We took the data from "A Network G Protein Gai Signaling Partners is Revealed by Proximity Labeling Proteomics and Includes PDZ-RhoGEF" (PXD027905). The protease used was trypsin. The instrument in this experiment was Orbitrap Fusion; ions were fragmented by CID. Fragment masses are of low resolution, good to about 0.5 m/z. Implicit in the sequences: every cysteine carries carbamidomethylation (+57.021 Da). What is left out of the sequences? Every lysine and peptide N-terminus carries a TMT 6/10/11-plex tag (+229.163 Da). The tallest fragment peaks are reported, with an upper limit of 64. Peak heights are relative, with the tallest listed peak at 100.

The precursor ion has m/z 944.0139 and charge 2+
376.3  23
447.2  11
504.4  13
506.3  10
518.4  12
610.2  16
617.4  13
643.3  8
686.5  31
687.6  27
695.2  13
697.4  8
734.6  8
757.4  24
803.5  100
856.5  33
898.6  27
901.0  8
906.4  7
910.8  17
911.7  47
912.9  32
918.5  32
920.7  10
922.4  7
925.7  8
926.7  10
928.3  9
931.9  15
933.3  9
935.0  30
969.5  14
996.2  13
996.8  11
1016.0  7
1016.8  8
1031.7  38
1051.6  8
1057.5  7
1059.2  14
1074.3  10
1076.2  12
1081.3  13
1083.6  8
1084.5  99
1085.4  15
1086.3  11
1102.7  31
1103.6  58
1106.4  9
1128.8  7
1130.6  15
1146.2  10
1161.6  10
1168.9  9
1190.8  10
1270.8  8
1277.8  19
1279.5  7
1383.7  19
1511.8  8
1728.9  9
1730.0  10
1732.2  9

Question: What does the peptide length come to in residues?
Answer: Length: 11 residues.

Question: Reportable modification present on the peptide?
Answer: No reportable modification.

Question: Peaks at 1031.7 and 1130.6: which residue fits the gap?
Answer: The two peaks differ by 98.9; this matches valine (V), residue mass 99.1.

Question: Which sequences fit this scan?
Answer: GCYFVLDWLQK
How sure: 0.99
Other possibilities: -

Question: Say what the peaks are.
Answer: y4 (803.5) | b7 (1084.5) | y6 (1031.7) | b5 (856.5) | y5 (918.5) | prec-18(2+) (935.0) | b4 (757.4) | y1 (376.3) | b9 (1383.7) | y8 (1277.8) | b3 (610.2) | y7 (1130.6) | b7 M+1 (1085.4) | b6 (969.5) | y2 (504.4) | y3 (617.4) | b2 (447.2) | b10 (1511.8)

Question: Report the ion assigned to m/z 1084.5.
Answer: The identity of the m/z 1084.5 peak is b7: the first 7 residues (GCYFVLD), charge 1+.

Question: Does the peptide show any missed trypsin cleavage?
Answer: The peptide contains none.

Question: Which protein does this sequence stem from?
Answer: Ribosomal biogenesis protein LAS1L (LAS1L, Q9Y4W2), residues 172 to 182.

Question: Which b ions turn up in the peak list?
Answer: b2, b3, b4, b5, b6, b7, b9 and b10.